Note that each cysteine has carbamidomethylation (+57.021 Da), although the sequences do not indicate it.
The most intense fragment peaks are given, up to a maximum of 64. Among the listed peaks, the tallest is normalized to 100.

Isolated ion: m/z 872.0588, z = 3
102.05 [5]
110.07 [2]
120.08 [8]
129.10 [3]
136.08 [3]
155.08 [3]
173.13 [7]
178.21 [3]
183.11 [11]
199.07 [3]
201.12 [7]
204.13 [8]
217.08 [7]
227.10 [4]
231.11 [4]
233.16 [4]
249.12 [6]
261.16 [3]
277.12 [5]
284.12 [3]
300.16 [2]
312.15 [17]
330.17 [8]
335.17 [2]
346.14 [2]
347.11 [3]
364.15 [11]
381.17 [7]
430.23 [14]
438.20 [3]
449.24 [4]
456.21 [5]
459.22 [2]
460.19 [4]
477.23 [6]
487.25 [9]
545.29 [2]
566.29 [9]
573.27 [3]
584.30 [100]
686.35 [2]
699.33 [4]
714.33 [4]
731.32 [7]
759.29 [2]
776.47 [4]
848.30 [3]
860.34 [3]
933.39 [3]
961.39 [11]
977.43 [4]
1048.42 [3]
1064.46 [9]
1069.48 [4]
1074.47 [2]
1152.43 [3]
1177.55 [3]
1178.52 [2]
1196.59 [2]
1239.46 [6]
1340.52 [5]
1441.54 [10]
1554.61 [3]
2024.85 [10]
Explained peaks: y(2) at 204.13, y(4) at 430.23, y(5) at 487.25, y(6) at 584.30, y(7) at 699.33, y(9) at 977.43, y(10) at 1064.46, y(11) at 1177.55, y(18) at 2024.85, b(2) at 201.12, b(3) at 330.17, b(4) at 477.23, y(1)-18 at 129.10, y(6)-18 at 566.29, b(2)-18 at 183.11, b(3)-18 at 312.15, b(4)-18 at 459.22, a(2) at 173.13, a(4) at 449.24, PG internal at 155.08, SE-18 internal at 199.07, SE internal at 217.08, PE internal at 227.10, FL-28 internal at 233.16, EF-28 internal at 249.12, FL internal at 261.16, EF internal at 277.12, GPE internal at 284.12, SEF-18 internal at 346.14, SEF internal at 364.15, PGPE internal at 381.17, PGPEG internal at 438.20, imm E at 102.05, imm H at 110.07, imm F at 120.08
Matches:
  LSEFLTTSCCTHLSFMDPGPEGK (confidence 99%)
Chemical formula: C112H172N28O38S3; Share of listed intensity explained: 74%; Backbone bonds with an ion: 12 of 22; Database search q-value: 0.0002; Precursor neutral mass: 2613.155 Da; Order not shown by the fragments: L1-S2, T6-H12, F15-M16, P20-E21, G22-K23

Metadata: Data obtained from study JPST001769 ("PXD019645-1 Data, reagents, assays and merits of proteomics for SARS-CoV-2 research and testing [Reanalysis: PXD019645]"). Cleavage enzyme: trypsin. Acquisition instrument: Orbitrap Fusion Lumos.